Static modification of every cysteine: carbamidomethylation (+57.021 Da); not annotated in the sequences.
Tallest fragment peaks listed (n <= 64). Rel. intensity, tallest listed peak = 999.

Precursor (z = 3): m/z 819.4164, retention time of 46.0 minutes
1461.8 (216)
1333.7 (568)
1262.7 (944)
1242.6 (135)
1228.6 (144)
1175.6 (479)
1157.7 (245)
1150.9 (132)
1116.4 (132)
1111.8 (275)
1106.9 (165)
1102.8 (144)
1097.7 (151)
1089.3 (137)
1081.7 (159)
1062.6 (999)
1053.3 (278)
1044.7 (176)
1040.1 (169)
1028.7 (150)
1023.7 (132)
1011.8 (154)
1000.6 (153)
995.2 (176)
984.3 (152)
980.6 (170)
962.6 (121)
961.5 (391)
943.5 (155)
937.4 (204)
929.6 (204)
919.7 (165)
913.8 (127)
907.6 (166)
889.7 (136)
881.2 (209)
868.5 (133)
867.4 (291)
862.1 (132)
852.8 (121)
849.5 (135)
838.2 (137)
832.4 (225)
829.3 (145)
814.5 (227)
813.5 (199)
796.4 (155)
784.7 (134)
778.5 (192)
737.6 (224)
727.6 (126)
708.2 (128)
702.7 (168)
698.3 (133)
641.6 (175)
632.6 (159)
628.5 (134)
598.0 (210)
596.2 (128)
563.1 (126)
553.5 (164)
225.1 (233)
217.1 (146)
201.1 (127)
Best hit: SHENKTVAQQASLTEQRLTVES (0.99)
Mods: none; Chemical formula: C101H170N32O39; Error: -1.2 ppm; Intensity explained: 51%; Source protein: Rap1 GTPase-GDP dissociation stimulator 1 isoform X6 (RAP1GDS1, A0A6J0UKD5); Residues: 587-608; Organism: Pogona vitticeps; Precursor neutral mass: 2455.227 Da; Order taken from the database: S1-H2, E3-N4, T6-V7, Q16-L18, T19-V20, E21-S22
Assignments:
832.4 y7+
961.5 y8+
1062.6 y9+
1175.6 y10+
1262.7 y11+
1333.7 y12+
1461.8 y13+
995.2 y18++
225.1 b2+
596.2 b5+
796.4 b7+
867.4 b8+
598.0 b11++
641.6 b12++
1011.8 b18++
1111.8 b20++
217.1 y2-H2O+
814.5 y7-H2O+
943.5 y8-H2O+
1157.7 y10-H2O+
1102.8 b20-H2O++
868.5 b8+ 13C
962.6 y8+ 13C

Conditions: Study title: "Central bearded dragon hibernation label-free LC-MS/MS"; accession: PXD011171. Taxonomy: Pogona vitticeps. Cleaved with trypsin. The mass spectrometer used for acquisition was Orbitrap Fusion Lumos. Fragment masses are of low resolution, good to about 0.5 m/z.